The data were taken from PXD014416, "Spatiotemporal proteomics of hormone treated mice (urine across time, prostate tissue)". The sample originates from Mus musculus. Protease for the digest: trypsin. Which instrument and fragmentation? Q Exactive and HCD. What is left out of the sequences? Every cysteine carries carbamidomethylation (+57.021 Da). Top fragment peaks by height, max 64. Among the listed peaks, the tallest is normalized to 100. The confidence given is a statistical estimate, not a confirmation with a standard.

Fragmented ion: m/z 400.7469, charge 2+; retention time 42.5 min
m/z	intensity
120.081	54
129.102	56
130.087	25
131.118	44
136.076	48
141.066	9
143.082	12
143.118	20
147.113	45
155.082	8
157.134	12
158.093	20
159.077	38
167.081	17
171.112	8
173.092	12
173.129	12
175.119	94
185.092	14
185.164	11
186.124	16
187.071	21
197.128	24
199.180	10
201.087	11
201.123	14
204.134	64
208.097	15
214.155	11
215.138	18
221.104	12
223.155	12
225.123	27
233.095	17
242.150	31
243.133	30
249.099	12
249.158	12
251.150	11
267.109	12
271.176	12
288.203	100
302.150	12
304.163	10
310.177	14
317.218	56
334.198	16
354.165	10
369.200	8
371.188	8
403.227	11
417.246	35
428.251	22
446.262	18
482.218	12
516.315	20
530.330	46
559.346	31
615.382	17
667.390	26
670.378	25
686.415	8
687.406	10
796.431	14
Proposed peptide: LQIELGK [0.90]
PTMs: none
Formula: C36H65N9O11
Precursor error: -1.4 ppm
Explained intensity: 29%
Neutral mass: 799.479 Da
Residues whose order the peaks leave open: none
Fragment matches:
120.081	54	?
129.102	56	y1-H2O
130.087	25	y1-NH3
131.118	44	?
136.076	48	?
141.066	9	?
143.082	12	?
143.118	20	?
147.113	45	y1
155.082	8	?
157.134	12	?
158.093	20	?
159.077	38	?
167.081	17	?
171.112	8	?
173.092	12	?
173.129	12	?
175.119	94	?
185.092	14	?
185.164	11	?
186.124	16	y2-H2O
187.071	21	?
197.128	24	?
199.180	10	?
201.087	11	?
201.123	14	?
204.134	64	y2
208.097	15	?
214.155	11	a2
215.138	18	?
221.104	12	?
223.155	12	?
225.123	27	b2-NH3
233.095	17	?
242.150	31	b2
243.133	30	?
249.099	12	?
249.158	12	?
251.150	11	?
267.109	12	?
271.176	12	?
288.203	100	?
302.150	12	?
304.163	10	?
310.177	14	?
317.218	56	y3
334.198	16	?
354.165	10	?
369.200	8	?
371.188	8	?
403.227	11	?
417.246	35	?
428.251	22	y4-H2O
446.262	18	y4
482.218	12	?
516.315	20	?
530.330	46	?
559.346	31	y5
615.382	17	?
667.390	26	?
670.378	25	y6-NH3
686.415	8	?
687.406	10	y6
796.431	14	?